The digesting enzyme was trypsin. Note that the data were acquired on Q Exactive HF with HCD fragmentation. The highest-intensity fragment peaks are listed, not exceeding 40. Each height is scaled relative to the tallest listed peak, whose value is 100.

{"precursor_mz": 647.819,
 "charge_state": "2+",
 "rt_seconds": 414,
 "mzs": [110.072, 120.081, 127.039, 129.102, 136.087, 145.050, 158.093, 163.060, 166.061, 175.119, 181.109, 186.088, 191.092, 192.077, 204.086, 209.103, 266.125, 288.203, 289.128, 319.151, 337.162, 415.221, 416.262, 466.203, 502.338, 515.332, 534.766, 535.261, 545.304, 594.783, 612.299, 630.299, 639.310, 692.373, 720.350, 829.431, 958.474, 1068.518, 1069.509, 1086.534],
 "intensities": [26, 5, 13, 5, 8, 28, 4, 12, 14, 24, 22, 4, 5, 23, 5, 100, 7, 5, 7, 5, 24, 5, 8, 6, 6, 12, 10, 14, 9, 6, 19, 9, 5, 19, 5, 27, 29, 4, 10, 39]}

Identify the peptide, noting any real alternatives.
#1 AHQEHFEQIR (prob. 0.99)

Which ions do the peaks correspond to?
imm. H 110.072; imm. F 120.081; y1-NH3 158.093; y1 175.119; a2 181.109; b2-H2O 191.092; b2 209.103; internal-HQ 266.125; y2 288.203; b3-H2O 319.151; b3 337.162; y6 2+ 415.221; y3 416.262; b4 466.203; y8-H2O 2+ 534.766; y8-NH3 2+ 535.261; y4 545.304; y9 2+ 612.299; parent-NH3 2+ 639.310; y5 692.373; y6 829.431; y7 958.474; y8-H2O 1068.518; y8-NH3 1069.509; y8 1086.534